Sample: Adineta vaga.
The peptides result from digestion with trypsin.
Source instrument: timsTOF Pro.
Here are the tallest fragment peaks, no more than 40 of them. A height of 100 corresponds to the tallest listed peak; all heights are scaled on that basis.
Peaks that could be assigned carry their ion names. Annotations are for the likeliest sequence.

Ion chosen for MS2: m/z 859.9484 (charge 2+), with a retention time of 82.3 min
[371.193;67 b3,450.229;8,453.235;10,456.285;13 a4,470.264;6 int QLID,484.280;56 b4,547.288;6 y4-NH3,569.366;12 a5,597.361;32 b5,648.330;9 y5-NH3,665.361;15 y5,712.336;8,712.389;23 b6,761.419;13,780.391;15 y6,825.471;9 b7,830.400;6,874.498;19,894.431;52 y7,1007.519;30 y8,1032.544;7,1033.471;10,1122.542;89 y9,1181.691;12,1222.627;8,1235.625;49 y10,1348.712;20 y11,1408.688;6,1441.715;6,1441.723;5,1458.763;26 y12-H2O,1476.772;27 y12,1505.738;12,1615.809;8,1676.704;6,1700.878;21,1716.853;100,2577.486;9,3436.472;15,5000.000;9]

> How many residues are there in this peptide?
A total of 14 residues.

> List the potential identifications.
LEQLIDINDTLFER
Estimated confidence: 99%
Lower-ranked matches: none close

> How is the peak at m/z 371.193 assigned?
m/z 371.193 is labelled b3, which refers to the first 3 residues (LEQ), charge 1+.

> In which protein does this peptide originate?
Exosome complex component 10 homolog (IZO911_LOCUS23639, A0A819MZS6, Adineta steineri), residues 87 to 100; number of other genes with the same peptide: 5.

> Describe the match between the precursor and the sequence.
The deviation from the calculated m/z of 859.9516 is -3.7 ppm.

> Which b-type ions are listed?
b3, b4, b5, b6 and b7.